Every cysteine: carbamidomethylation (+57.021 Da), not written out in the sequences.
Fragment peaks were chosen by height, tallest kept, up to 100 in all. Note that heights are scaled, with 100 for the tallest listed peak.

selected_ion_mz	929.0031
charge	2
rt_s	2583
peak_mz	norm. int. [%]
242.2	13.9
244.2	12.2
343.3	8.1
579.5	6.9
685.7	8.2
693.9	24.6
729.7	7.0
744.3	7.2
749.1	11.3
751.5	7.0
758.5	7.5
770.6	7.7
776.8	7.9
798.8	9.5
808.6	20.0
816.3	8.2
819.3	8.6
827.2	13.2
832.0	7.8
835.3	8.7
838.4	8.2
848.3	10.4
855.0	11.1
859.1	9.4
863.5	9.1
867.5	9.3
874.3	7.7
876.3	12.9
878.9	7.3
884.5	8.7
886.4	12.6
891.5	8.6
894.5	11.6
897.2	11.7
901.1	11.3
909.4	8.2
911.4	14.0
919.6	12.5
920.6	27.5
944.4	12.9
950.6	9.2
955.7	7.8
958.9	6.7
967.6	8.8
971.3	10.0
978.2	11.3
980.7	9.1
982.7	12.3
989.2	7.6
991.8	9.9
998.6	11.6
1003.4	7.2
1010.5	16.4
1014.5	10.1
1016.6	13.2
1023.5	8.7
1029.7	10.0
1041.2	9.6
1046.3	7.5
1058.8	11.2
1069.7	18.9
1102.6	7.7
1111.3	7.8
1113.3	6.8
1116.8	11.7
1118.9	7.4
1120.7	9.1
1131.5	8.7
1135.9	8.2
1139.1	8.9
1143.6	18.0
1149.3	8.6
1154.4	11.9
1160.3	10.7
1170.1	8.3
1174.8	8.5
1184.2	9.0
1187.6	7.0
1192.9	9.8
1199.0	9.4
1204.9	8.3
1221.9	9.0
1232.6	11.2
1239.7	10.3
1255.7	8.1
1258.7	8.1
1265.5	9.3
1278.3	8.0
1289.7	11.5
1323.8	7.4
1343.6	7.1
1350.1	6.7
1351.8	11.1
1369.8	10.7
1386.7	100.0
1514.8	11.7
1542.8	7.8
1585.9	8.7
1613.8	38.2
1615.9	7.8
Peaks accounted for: 244.2 = y2 +PK, 884.5 = y8, 998.6 = y9 +N, 1069.7 = y10 +A, 1232.6 = y11 +Y, 1289.7 = y12 +G, 1386.7 = y13 +P, 693.9 = y13++, 1514.8 = y14 +Q, 1615.9 = y15 +T, 808.6 = y15++, 242.2 = b2 +IQ, 343.3 = b3 +T, 1187.6 = b11, 1343.6 = b12 +R, 1542.8 = b14 +QA, 1613.8 = b15 +A, 867.5 = y8-NH3, 1585.9 = a15
Potential peptides:
- IQTQPGYANTLRQAAPK [very strong, 99%]
Chemical formula: C81H133N25O25
Intensity explained: 30%
Species: Pogona vitticeps
Neutral mass: 1855.992 Da
Order not shown by the fragments: I1-Q2, T10-L11, Q13-A14, P16-K17

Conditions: Sample: Pogona vitticeps. The digestion used trypsin. MS instrument: Orbitrap Fusion Lumos. Fragment masses are of low resolution, good to about 0.5 m/z.